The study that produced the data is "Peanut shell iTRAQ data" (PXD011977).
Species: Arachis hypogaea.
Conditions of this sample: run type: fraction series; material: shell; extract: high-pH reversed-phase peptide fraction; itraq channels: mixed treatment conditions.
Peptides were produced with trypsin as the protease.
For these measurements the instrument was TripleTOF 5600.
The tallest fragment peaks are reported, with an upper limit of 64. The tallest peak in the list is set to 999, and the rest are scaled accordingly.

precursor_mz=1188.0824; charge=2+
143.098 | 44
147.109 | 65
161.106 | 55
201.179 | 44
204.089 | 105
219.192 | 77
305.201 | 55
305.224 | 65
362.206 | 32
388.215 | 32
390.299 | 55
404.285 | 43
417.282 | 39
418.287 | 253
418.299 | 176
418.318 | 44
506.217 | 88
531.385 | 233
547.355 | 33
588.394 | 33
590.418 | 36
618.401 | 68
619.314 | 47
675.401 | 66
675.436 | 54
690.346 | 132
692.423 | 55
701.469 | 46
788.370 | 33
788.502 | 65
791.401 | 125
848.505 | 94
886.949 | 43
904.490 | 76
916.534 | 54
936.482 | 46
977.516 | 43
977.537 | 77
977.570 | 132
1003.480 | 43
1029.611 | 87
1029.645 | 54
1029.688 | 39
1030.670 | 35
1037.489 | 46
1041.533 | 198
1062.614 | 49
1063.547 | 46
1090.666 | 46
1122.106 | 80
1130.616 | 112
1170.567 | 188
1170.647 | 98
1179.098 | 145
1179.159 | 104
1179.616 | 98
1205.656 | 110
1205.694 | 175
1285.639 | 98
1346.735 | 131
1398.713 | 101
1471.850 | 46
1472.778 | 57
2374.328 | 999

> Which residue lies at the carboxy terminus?
Residue: aspartate (D).

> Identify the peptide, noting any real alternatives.
(+304.21)-ILSTEEIDEHLTAISERD
Reliability: almost certain
Other possibilities: n/a

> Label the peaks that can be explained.
390.299 (a(1)); 418.299 (b(1)); 506.217 (y(4)); 531.385 (b(2)); 590.418 (a(3)); 618.401 (b(3)); 619.314 (y(5)); 690.346 (y(6)); 791.401 (y(7)); 848.505 (b(5)); 904.490 (y(8)); 977.537 (b(6)); 1041.533 (y(9)); 1170.567 (y(10)); 1179.098 (precursor-18^2); 1179.616 (precursor-17^2); 1205.656 (b(8)); 1398.713 (y(12))

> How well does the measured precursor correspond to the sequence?
The deviation from the calculated m/z of 1188.1158 is -28.1 ppm.